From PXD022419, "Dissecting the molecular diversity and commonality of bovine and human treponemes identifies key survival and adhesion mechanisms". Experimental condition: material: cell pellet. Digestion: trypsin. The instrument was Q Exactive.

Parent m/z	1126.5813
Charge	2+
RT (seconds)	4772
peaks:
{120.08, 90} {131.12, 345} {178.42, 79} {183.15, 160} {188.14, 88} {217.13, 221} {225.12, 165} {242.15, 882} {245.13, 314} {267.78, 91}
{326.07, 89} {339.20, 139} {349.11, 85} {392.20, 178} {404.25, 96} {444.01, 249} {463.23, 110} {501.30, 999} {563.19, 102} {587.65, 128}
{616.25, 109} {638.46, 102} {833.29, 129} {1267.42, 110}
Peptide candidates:
- LQPLPFFASYEEITDPSGIK (60%)
Measured neutral mass: 2251.148 Da
Peak annotations:
501.30  y5
242.15  b2
245.13  int. PF
217.13  int. PF-CO
392.20  int. PFF
225.12  b2-NH3
339.20  b3
463.23  int. PFFA
404.25  y4
120.08  imm. F